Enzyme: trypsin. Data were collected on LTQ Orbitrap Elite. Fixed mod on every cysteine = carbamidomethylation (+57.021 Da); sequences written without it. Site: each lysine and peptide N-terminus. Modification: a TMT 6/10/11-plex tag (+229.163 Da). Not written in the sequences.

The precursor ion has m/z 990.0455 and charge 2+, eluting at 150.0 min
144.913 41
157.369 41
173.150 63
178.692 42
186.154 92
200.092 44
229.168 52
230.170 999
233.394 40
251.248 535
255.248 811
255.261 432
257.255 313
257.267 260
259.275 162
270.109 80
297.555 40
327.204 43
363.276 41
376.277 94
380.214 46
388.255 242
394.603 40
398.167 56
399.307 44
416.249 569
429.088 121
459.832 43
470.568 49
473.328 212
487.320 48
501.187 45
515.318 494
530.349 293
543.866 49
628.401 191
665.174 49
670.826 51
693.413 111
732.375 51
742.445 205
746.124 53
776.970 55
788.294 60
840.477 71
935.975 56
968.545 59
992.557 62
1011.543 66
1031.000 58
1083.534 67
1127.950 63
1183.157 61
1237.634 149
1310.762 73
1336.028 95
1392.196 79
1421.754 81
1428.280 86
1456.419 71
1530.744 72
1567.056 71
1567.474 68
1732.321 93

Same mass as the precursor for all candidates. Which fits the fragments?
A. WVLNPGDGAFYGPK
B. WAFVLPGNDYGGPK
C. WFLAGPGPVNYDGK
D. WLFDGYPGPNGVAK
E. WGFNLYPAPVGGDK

Select A (WVLNPGDGAFYGPK). The number of matched b and y ions is 12 for A, 4 for B, 2 for C, 2 for D and 2 for E.

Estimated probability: 0.99
Peak annotations: 230.170 = tag ion; 416.249 = b1+; 515.318 = b2+; 530.349 = y3+; 388.255 = a1+; 473.328 = y2+; 742.445 = b4+; 628.401 = b3+; 1237.634 = y10+; 693.413 = y4+; 376.277 = y1+; 270.109 = internal-PGD; 840.477 = y5+; 1011.543 = b7+; 968.545 = y7+; 398.167 = internal-PGDGA; 487.320 = a2+; 327.204 = internal-VLN